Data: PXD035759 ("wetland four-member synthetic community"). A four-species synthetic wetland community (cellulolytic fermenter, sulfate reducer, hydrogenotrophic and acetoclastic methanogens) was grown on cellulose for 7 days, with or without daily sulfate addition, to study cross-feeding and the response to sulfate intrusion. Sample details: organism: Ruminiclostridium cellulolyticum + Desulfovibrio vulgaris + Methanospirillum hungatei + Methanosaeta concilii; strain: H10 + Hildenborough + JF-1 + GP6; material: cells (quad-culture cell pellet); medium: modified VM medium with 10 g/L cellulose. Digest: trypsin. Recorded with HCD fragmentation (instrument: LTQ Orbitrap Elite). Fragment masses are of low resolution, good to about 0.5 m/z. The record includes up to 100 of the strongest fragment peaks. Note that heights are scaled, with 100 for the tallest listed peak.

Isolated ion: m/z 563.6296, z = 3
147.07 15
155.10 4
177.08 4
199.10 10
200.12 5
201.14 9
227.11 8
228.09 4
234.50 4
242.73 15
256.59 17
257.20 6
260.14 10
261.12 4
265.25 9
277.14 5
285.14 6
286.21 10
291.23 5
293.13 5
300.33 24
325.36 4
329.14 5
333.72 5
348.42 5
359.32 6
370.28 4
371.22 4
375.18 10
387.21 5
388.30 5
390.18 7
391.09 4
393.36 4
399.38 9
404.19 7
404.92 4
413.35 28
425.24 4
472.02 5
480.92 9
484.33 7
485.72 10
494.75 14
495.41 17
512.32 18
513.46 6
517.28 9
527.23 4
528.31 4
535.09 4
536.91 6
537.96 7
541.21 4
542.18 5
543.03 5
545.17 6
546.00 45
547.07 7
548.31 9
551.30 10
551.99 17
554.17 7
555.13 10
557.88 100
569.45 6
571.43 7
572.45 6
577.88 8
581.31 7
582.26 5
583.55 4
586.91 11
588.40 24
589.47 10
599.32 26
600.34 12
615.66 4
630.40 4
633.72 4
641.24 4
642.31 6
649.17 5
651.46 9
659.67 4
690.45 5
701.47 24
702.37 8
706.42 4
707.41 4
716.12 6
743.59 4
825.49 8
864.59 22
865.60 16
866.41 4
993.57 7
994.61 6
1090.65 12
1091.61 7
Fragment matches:
| m/z | ion |
|---|---|
| 147.07 | y1 +K |
| 260.14 | y2 +L |
| 517.28 | y4 +EQ |
| 588.40 | y5 +A |
| 701.47 | y6 +L |
| 864.59 | y7 +Y |
| 993.57 | y8 +E |
| 1090.65 | y9 +P |
| 546.00 | y9++ |
| 375.18 | b3 +RAF |
| 512.32 | b4 +H |
| 256.59 | b4++ |
| 599.32 | b5 +S |
| 300.33 | b5++ |
| 825.49 | b7 +PE |
| 413.35 | b7++ |
| 494.75 | b8++ +Y |
| 551.30 | b9++ +L |
| 586.91 | b10++ +A |
| 651.46 | b11++ +E |
| 370.28 | y3-H2O |
| 371.22 | y3-NH3 |
| 581.31 | b5-H2O |
| 557.88 | prec-H2O+++ |
| 513.46 | b4 13C |
| 600.34 | b5 13C |
| 702.37 | y6 13C |
| 865.60 | y7 13C |
| 1091.61 | y9 13C |
Candidates: {"RAFHSPEYLAEQLK": "very strong"}
Elemental formula: C77H117N21O22; Monoisotopic mass: 1687.8682 Da; Precursor mass error: -0.7 ppm; Explained intensity: 54%; Backbone bonds with an ion: 11 of 13; From protein: Radical SAM domain protein (Ccel_1046, B8I9E8); Residues whose order the peaks leave open: R1-F3